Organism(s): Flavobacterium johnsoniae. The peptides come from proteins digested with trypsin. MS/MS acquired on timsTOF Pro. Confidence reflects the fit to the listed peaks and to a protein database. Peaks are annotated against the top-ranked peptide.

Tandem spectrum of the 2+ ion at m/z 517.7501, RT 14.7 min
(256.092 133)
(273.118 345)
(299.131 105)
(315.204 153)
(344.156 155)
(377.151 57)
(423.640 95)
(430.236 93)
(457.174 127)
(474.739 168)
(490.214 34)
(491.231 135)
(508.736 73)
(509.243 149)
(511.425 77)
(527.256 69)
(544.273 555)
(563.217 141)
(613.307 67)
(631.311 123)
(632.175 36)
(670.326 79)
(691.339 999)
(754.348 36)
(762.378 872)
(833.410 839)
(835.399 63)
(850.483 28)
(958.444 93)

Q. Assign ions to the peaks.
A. y3 315.20 | y4 430.24 | y5 544.27 | y6 691.34 | y7 762.38 | y8 833.41 | b3 273.12 | b4 344.16 | b5 491.23 | y5-NH3 527.26 | b3-NH3 256.09 | precursor-H2O(2+) 508.74 | precursor-NH3(2+) 509.24

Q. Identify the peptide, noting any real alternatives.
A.
  SNAAFNDPAK: secure, 99%